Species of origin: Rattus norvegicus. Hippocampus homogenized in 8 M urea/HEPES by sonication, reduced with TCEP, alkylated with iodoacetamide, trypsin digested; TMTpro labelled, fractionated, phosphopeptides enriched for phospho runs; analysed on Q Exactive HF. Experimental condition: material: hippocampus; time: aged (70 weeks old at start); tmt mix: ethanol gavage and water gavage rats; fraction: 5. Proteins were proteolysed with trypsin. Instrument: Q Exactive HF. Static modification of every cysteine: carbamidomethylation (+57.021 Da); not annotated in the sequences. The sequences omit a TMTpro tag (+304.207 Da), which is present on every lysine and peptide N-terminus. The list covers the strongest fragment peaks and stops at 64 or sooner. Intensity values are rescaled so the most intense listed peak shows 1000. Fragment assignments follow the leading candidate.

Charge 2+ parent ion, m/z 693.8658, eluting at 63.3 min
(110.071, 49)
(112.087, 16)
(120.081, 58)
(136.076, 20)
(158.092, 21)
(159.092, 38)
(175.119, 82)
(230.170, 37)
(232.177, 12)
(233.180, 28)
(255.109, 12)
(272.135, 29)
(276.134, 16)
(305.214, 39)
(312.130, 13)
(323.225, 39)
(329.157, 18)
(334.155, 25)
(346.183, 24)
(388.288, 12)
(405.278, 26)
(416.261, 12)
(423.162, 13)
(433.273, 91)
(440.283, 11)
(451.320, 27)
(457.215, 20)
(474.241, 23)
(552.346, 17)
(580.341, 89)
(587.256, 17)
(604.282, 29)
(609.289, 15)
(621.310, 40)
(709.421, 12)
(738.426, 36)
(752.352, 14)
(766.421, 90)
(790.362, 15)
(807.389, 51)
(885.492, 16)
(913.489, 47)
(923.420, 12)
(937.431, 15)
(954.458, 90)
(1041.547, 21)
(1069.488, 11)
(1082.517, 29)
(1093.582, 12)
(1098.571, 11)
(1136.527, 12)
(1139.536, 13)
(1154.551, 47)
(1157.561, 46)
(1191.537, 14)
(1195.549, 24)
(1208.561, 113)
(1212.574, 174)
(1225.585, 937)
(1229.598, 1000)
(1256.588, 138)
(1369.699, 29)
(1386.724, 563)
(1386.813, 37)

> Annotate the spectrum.
1386.724 [p] | 433.273 [b1] | 766.421 [b3] | 954.458 [y7] | 580.341 [b2] | 175.119 [y1] | 120.081 [imm F] | 807.389 [y6] | 913.489 [b4] | 621.310 [y5] | 305.214 [intact tag] | 159.092 [imm W] | 738.426 [a3] | 604.282 [y5-NH3] | 272.135 [y2-NH3] | 405.278 [a1] | 346.183 [y3] | 474.241 [y4] | 158.092 [y1-NH3] | 1041.547 [b5] | 457.215 [y4-NH3] | 329.157 [y3-NH3] | 552.346 [a2] | 885.492 [a4] | 112.087 [imm R-NH3] | 790.362 [y6-NH3] | 937.431 [y7-NH3] | 1098.571 [b6]

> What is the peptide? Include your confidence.
QFWFQGNR
Estimated probability: 0.99
Next best: n/a

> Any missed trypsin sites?
No missed sites.

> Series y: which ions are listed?
y1, y3, y4, y5, y6 and y7.

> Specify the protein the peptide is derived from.
Alpha-ketoglutarate-dependent dioxygenase FTO (Fto, Q2A121), residues 378 to 385.